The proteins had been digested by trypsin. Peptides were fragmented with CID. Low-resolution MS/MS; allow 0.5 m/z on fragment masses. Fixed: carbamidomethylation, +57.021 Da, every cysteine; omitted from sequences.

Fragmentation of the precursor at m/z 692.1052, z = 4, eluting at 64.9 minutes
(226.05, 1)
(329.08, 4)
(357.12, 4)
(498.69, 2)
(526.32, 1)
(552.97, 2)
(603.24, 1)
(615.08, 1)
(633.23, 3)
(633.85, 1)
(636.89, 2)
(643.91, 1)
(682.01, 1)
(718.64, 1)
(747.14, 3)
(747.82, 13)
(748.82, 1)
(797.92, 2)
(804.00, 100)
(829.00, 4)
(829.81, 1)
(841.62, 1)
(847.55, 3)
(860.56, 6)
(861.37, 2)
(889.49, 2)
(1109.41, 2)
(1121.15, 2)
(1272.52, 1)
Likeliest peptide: VSGLPAPDVSWYLN(deam)GRPVQSDELHK (75%); alternatively VSGLPAPDVSWYLNGRPVQ(deam)SDELHK (10%); alternatively another sequence or form (15%)
Positional isomers that this scan does not fully resolve.
Neutral mass: 2764.392 Da
Peak annotations (best match): 329.08 a4, 357.12 b4, 498.69 y13+++, 633.23 y11++, 636.89 b12++, 747.14 y13++, 804.00 y21+++, 829.00 y14++, 860.56 y23+++, 889.49 y24+++, 1272.52 b12